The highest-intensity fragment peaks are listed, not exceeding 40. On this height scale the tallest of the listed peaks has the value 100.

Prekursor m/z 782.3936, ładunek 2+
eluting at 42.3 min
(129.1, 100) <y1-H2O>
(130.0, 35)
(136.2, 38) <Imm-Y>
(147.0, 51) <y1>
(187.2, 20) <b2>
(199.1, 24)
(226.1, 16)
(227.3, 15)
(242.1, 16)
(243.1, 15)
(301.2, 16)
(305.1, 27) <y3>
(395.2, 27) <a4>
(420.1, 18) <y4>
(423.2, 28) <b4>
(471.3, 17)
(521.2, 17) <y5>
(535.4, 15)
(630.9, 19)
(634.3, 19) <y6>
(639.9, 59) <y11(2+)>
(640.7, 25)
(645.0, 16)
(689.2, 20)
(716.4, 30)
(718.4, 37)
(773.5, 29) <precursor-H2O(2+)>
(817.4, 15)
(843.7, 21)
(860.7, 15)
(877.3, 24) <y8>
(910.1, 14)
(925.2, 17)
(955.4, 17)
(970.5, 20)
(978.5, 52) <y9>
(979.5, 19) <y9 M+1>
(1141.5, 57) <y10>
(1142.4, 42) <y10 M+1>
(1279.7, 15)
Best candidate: VSVHYTGWLTDGTK
Reliability: very strong
Other possibilities: -
Calculated mass: 1562.7729 Da
Error: -0.2 ppm
Intensity explained: 58%
Backbone bonds with an ion: 10 of 13
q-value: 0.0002

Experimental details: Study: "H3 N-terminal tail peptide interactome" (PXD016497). Source organism: Xenopus laevis. Experimental condition: material: egg extract; extract: biotinylated H3.3 N-terminal tail peptide pull-down, streptavidin beads. Protease used: trypsin. The instrument in this experiment was Orbitrap Fusion; ions were fragmented by HCD. MS2 resolution: low (0.5 m/z tolerance).